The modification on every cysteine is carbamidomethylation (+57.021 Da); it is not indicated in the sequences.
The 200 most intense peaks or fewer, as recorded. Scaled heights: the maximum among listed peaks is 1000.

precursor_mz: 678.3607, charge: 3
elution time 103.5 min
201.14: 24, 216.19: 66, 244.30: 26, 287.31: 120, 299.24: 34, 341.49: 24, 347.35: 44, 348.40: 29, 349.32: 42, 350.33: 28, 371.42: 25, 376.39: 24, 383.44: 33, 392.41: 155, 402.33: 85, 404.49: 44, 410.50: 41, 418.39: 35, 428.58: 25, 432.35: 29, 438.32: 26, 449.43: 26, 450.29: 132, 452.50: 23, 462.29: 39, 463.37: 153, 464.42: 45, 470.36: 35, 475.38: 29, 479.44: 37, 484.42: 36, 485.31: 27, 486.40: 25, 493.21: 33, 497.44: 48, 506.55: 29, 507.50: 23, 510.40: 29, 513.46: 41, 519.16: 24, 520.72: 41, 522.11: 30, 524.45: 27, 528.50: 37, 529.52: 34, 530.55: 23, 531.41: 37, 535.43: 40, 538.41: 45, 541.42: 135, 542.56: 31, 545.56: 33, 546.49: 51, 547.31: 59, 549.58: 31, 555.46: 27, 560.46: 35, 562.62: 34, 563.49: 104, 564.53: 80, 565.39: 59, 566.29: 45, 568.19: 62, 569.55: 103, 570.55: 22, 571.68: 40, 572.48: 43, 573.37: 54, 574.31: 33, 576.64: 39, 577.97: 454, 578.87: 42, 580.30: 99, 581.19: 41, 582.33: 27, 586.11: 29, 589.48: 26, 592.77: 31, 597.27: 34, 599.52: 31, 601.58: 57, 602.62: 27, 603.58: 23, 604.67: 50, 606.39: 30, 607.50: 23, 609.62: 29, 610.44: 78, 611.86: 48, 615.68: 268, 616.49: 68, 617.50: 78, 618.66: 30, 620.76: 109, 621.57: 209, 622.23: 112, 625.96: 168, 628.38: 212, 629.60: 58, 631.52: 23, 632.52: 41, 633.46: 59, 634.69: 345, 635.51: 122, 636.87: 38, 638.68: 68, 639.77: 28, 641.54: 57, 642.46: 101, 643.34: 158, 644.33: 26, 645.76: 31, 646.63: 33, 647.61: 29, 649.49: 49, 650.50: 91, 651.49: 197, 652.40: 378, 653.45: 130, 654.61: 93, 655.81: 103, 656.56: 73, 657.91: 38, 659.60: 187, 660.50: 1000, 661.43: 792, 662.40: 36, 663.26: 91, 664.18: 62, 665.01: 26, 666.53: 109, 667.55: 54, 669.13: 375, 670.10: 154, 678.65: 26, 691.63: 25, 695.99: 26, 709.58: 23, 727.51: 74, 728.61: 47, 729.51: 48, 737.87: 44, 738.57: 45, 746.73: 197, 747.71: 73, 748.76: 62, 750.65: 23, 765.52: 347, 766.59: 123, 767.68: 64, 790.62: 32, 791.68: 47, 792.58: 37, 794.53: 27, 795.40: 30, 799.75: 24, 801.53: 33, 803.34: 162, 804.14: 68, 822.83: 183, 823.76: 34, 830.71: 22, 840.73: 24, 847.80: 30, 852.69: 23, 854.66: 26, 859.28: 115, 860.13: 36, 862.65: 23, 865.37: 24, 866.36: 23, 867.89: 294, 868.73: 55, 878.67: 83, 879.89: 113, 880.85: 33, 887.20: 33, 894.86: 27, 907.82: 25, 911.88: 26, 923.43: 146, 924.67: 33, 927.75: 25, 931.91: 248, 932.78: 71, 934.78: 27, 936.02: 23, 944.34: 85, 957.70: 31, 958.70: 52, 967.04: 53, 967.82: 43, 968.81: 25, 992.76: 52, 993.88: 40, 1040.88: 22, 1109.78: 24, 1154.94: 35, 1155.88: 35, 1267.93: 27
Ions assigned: {"538.41": "y4", "652.40": "y5 +N", "765.52": "y6 +L", "878.67": "y7 +I", "803.34": "y13^2", "867.89": "y14^2 +E", "931.91": "y15^2 +Q", "299.24": "b3 +VAQ", "541.42": "b5 +EL", "577.97": "b10^2", "634.69": "b11^2 +I", "944.34": "b16^2", "569.55": "b10-H2O^2", "625.96": "b11-H2O^2", "642.46": "a6", "542.56": "b5 13C", "653.45": "y5 13C", "766.59": "y6 13C"}
Rank 1: VAQELEEKLN[+0.9840]ILNNNYK
Confidence: 55%
Competing matches: VAQELEEKLNILNNNYK picked at isotope +1, probability 20%; VAQELEEKLNILN[+0.9840]NNYK, probability 10%
Source protein: Apolipoprotein L1 (APOL1, O14791) | Species: Homo sapiens

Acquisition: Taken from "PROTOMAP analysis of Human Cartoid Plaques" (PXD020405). The sample analysed here came from Homo sapiens. 100 µg protein extract separated on 10% SDS-PAGE; each lane cut into 22 bands, in-gel trypsin digestion; label-free LC-MS/MS on LTQ or LTQ Orbitrap Velos. Experimental condition: material: carotid atherosclerotic plaque tissue; clinical group: carotid atherosclerosis; method: SDS-PAGE in-gel tryptic digest, label-free LC-MS/MS; fraction: gel band 12. Enzymatic digestion was performed using trypsin. Spectra were acquired by CID fragmentation. Low-resolution MS/MS; allow 0.5 m/z on fragment masses.